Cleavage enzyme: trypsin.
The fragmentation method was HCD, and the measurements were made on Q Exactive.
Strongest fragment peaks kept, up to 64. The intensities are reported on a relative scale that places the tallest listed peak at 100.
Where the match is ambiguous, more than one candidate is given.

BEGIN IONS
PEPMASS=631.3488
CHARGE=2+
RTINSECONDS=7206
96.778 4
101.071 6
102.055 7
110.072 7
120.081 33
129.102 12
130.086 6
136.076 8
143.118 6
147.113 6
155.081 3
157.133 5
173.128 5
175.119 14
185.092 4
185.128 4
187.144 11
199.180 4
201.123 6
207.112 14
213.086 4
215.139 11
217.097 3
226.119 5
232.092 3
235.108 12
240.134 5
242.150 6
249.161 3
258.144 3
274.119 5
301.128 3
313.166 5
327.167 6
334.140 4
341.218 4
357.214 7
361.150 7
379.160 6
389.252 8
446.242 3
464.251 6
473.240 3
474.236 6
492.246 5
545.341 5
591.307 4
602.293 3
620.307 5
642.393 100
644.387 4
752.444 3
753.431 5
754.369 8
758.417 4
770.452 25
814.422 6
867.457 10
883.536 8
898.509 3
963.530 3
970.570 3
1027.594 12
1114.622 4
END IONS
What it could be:
  FSGSLQPGVTLR (prob. 0.99)
Elemental formula: C56H92N16O17 | Error: +0.3 ppm | Intensity explained: 69% | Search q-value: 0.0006 | Neutral mass: 1260.683 Da | Stretches of unproven order: G8-V9, T10-L11
Matched peaks:
* 175.119 = y1 +R
* 389.252 = y3 +TL
* 545.341 = y5 +GV
* 642.393 = y6 +P
* 770.452 = y7 +Q
* 883.536 = y8 +L
* 970.570 = y9 +S
* 1027.594 = y10 +G
* 1114.622 = y11 +S
* 235.108 = b2 +FS
* 379.160 = b4 +GS
* 492.246 = b5 +L
* 620.307 = b6 +Q
* 752.444 = y7-H2O
* 753.431 = y7-NH3
* 217.097 = b2-H2O
* 274.119 = b3-H2O
* 361.150 = b4-H2O
* 474.236 = b5-H2O
* 602.293 = b6-H2O
* 207.112 = a2
* 464.251 = a5
* 155.081 = internal PG
* 173.128 = internal SL-CO
* 187.144 = internal TL-CO
* 201.123 = internal SL
* 215.139 = internal TL
* 226.119 = internal QP
* 232.092 = internal SGS
* 240.134 = internal GSL-H2O
* 242.150 = internal LQ
* 258.144 = internal GSL
* 101.071 = imm(Q)
* 120.081 = imm(F)